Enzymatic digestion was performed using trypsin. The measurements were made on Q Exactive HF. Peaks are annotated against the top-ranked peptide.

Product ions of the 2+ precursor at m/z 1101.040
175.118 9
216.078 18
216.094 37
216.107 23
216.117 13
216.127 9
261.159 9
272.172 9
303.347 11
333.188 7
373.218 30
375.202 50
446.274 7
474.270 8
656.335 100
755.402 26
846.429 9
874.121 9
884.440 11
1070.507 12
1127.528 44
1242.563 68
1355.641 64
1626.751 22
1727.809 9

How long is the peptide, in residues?
Residue count: 21.

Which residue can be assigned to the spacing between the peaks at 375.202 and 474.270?
The residue matching the gap of 99.068 is valine (V), residue mass 99.068.

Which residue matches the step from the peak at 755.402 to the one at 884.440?
The gap equals 129.038 and corresponds to glutamate (E), which has a residue mass of 129.043.

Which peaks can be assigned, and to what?
ion	m/z
y1	175.12
b2	261.16
y2	272.17
y3	373.22
b3	375.20
a4	446.27
b4	474.27
y6	656.34
y7	755.40
b8	846.43
y8	884.44
y10	1070.51
y11	1127.53
y12	1242.56
y13	1355.64
y16	1626.75
y17	1727.81

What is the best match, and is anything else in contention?
#1 IFNVTGDVIDGGEEVPADTPR, probability 99%

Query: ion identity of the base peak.
mz=656.335; ion=y6; description=the last 6 residues (PADTPR), charge 1+

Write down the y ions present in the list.
y1, y2, y3, y6, y7, y8, y10, y11, y12, y13, y16 and y17.